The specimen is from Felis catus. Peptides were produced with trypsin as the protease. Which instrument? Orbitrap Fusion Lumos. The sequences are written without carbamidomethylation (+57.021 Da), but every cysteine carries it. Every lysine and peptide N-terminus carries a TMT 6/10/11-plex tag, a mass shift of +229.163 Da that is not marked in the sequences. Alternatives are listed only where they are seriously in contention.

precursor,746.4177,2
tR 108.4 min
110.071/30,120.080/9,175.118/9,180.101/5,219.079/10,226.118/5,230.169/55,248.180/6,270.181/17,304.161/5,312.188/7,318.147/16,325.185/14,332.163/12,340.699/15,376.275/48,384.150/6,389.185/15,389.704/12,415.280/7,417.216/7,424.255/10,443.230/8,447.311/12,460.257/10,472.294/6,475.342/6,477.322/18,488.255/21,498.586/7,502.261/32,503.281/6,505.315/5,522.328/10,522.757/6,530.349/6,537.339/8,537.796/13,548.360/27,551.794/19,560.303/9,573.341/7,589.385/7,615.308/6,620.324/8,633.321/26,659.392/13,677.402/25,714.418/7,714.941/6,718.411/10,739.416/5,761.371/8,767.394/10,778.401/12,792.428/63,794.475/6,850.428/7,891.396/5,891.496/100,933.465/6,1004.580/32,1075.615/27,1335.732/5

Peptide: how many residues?
9 residues in total.

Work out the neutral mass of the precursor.
1490.821 Da, i.e. (m/z − 1.00728) × 2.

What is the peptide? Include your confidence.
EELSEVEAK
Conf.: 0.90

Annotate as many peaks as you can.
[(230.169, "cleaved tag"), (376.275, "y(1)"), (447.311, "y(2)"), (460.257, "a(2)"), (488.255, "b(2)"), (573.341, "a(3)"), (891.496, "y(6)"), (1004.580, "y(7)")]

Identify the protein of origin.
Early endosome antigen 1 (EEA1, A0ABI7XHW7), residues 378 to 386.

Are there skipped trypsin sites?
Missed sites: 0.

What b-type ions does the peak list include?
b2.